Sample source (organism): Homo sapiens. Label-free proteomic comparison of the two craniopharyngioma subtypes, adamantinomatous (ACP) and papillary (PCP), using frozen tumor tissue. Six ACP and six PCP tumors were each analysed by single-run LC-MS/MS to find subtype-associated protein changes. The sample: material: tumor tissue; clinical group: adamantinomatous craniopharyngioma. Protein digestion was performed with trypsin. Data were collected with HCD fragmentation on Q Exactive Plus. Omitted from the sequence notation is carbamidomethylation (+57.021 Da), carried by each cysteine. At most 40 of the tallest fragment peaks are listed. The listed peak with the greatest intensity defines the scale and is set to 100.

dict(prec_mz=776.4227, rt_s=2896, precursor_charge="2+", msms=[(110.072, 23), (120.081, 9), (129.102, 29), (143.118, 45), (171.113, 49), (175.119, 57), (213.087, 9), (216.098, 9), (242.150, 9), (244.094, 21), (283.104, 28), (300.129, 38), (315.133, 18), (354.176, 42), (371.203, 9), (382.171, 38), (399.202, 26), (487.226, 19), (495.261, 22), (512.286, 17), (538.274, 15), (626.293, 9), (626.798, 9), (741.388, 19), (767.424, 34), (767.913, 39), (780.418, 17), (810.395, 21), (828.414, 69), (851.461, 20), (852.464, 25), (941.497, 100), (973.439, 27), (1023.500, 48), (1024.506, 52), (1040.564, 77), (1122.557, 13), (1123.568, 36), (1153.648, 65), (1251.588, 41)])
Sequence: QGNVLVISHQAVMR
Confidence in the match: confident
Chemical formula: C66H114N22O19S
Calculated mass: 1550.8351 Da
Error: -2.8 ppm
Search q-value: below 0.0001
Protein match: 6-phosphofructo-2-kinase/fructose-2,6-bisphosphatase 2 (PFKFB2, O60825)
Position in protein: 383-396
Protein's organism: Homo sapiens
Identified fragments: [(175.119, "y1"), (741.388, "y6"), (828.414, "y7"), (941.497, "y8"), (1040.564, "y9"), (1153.648, "y10"), (300.129, "b3"), (399.202, "b4"), (512.286, "b5"), (810.395, "y7-H2O"), (283.104, "b3-NH3"), (382.171, "b4-NH3"), (495.261, "b5-NH3"), (371.203, "a4"), (767.424, "parent-H2O++"), (767.913, "parent-NH3++"), (143.118, "AV-CO internal"), (171.113, "AV internal"), (110.072, "Imm-H")]